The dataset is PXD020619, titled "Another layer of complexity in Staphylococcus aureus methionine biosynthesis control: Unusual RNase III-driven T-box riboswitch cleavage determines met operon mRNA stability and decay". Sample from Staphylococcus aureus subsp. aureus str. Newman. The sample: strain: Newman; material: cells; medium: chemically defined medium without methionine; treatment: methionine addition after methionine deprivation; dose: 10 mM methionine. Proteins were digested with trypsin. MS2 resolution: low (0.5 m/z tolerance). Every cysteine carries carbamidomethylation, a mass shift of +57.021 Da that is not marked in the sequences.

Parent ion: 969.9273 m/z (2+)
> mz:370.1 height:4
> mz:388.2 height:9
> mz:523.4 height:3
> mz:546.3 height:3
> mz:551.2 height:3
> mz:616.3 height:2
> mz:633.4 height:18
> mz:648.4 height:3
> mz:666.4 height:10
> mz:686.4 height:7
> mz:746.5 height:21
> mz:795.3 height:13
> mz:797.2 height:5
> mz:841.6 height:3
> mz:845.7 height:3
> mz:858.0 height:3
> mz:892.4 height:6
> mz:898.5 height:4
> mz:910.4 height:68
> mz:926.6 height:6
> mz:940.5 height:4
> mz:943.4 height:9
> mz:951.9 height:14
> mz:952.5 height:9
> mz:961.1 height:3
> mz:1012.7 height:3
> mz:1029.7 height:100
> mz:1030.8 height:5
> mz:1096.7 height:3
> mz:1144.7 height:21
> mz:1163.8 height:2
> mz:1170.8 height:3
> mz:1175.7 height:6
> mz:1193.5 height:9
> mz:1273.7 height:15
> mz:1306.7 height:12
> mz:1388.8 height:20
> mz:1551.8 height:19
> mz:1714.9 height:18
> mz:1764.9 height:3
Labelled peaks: 546.3 is y4, 633.4 is y5 +S, 746.5 is y6 +I, 845.7 is y7 +V, 1029.7 is y9 +PS, 1144.7 is y10 +D, 1273.7 is y11 +E, 1388.8 is y12 +D, 1551.8 is y13 +Y, 1714.9 is y14 +Y, 858.0 is y14++, 926.6 is y15++ +H, 388.2 is b3 +SHY, 551.2 is b4 +Y, 666.4 is b5 +D, 795.3 is b6 +E, 910.4 is b7 +D, 1193.5 is b10 +PSV, 1306.7 is b11 +I, 1764.9 is b15, 616.3 is y5-NH3, 1012.7 is y9-NH3, 370.1 is b3-H2O, 648.4 is b5-H2O, 892.4 is b7-H2O, 1175.7 is b10-H2O, 523.4 is a4, 961.1 is parent-H2O++, 1030.8 is y9 13C
Assignment: SHYYDEDPSVISNEQR
P(correct): 0.99
Runners-up: none
Mods: none
Chemical formula: C82H119N23O32
Monoisotopic mass: 1937.8391 Da
Precursor mass error: +0.5 ppm
Protein's organism: Staphylococcus aureus
Stretches of unproven order: P8-S9, N13-Q15